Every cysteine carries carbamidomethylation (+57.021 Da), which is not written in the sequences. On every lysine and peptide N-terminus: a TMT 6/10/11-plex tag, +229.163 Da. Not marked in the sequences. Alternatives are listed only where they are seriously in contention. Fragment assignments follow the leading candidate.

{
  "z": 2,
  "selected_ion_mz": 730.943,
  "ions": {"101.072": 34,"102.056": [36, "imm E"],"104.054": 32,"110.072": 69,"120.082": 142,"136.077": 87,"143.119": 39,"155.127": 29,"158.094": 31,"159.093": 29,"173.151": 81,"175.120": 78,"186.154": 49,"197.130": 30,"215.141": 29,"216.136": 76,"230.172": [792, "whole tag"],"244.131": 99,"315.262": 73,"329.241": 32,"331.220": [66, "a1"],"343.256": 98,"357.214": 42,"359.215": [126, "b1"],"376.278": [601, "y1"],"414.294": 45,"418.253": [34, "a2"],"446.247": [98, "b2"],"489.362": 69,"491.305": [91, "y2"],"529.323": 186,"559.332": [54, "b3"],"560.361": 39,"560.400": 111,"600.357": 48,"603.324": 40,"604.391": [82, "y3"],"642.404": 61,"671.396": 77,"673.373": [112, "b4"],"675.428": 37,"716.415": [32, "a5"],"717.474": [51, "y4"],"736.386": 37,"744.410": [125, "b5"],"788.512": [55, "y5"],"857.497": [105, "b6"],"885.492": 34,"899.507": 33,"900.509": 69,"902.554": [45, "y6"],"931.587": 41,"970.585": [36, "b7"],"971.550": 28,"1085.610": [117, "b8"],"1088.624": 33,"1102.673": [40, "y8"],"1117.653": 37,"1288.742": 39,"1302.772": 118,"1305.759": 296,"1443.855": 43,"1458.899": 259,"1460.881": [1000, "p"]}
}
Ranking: {"ESLNALLDK": "99%"}
Elemental formula: C59[13C]8H115N13[15N]2O20
Calculated mass: 1459.8652 Da
Share of listed intensity explained: 56%
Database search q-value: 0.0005
Residues the ladder does not order: none

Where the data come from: Material from Cupriavidus necator H16 was analysed. Sample conditions: strain: H16; material: cells. For digestion, trypsin was used. Spectra from Q Exactive. Where isotope peaks gave a fragment's charge, it was converted to its singly charged m/z.